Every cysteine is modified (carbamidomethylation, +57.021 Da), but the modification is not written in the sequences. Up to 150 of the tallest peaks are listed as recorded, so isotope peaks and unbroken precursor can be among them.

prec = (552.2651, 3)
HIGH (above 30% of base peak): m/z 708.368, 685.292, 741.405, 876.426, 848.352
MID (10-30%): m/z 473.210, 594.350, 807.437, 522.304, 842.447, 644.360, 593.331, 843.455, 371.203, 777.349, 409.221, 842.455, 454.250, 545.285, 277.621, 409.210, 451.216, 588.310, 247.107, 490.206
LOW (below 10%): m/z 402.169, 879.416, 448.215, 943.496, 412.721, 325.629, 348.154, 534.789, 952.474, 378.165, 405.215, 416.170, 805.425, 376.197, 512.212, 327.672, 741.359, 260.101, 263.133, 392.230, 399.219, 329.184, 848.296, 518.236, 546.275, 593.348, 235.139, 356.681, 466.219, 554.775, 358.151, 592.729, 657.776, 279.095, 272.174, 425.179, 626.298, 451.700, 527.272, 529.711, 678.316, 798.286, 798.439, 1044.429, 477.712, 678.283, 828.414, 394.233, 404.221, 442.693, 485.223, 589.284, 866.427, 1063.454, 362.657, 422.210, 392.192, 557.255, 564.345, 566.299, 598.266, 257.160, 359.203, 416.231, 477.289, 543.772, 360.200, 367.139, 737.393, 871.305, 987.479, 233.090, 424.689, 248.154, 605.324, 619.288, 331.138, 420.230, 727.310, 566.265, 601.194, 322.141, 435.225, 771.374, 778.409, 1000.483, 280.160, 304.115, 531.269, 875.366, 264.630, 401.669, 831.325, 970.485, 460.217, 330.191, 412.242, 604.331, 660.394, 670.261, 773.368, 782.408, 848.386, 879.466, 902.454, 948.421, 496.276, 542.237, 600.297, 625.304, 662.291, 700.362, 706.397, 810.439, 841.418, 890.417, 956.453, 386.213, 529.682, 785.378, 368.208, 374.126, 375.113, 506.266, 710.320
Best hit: SDRNPDYVDALYAR
Match probability: 99%
Next best: none in contention
Monoisotopic mass: 1653.7747 Da; Precursor mass error: -0.7 ppm; Intensity explained: 25%; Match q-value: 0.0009; Protein: NADP-dependent malic enzyme (CCNA_03663, A0A0H3CFK2); Residues: 512-525; Cleavage: one end was not made by the enzyme; Order not fixed by the main ion series: S1-N4, P5-D6, Y12-R14
Interpreted peaks: {"378.17": "int DYV", "392.19": "y3-NH3", "404.22": "y7++", "409.22": "y3", "416.17": "b7-NH3++", "473.21": "b4", "522.30": "y4", "593.35": "y5", "685.29": "b6", "708.37": "y6", "807.44": "y7", "831.33": "b7-NH3", "848.35": "b7", "1044.43": "b9-H2O"}

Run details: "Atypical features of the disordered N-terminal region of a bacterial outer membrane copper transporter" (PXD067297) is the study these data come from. This one is from Caulobacter vibrioides NA1000. Recorded for this sample: strain: NA1000; medium: PYE. The proteins were cleaved with trypsin. Instrument | timsTOF Pro.